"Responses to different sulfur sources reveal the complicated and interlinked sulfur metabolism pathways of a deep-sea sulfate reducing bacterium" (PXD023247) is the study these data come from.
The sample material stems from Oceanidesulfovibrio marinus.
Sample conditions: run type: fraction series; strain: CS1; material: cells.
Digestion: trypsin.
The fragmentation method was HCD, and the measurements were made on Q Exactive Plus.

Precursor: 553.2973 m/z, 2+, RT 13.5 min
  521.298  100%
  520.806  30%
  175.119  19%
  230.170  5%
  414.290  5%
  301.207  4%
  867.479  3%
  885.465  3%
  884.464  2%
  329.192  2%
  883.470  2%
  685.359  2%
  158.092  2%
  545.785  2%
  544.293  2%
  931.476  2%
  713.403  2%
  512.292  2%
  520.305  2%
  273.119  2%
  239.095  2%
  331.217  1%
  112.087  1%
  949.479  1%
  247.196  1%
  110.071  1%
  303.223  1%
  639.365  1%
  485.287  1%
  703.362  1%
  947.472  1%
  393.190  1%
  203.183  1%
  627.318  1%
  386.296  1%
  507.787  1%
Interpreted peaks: 175.12: y1 +R, 331.22: b1 +[+229.1629]-T, 703.36: b5, 931.48: b7 +LD, 158.09: y1-NH3, 273.12: y2-NH3, 639.37: b5-CH4SO, 685.36: b5-H2O, 867.48: b7-CH4SO, 303.22: a1, 521.30: prec-CH4SO^2, 544.29: prec-H2O^2, 112.09: immonium R-NH3, 230.17: tag ion
Putative peptide: [+229.1629]-TM[+15.9949]GPALDR
Confidence: 0.60
Alternative assignments: none close